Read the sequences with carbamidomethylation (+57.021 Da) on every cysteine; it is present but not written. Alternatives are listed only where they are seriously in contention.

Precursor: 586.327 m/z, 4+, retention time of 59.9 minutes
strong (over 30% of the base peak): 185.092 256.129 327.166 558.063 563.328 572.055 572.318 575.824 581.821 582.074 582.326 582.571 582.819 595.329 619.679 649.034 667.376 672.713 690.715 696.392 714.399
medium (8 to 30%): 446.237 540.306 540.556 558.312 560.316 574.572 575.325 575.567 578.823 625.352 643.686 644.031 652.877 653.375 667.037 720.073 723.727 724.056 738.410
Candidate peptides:
1) (ac)-AAAAAAGEARRVLVYGGRGALGSR: good, 90%
Modifications: acetylation on the N-terminus
Calculated monoisotopic mass: 2341.2727 Da
Matched intensity: 49%
Taxon: Homo sapiens
Residues the ladder does not order: G7-E8, A9-R11, V12-R18, G19-R24
Fragment annotation: 185.092 [b2], 256.129 [b3], 327.166 [b4], 540.306 [y22++++], 540.556 [y22++++ 13C], 558.063 [y23++++], 558.312 [y23++++ 13C], 560.316 [y6], 563.328 [y16+++], 581.821 [precursor-H2O++++], 582.074 [precursor-NH3++++], 582.326 [precursor-NH3++++ 13C], 625.352 [y18+++], 649.034 [y19+++], 652.877 [y13++], 653.375 [y13++ 13C], 672.713 [y20+++], 696.392 [y21+++], 720.073 [y22+++]

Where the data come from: The sample was sourced from Homo sapiens. Peptides were produced with trypsin as the protease. Fragment ions were generated by HCD.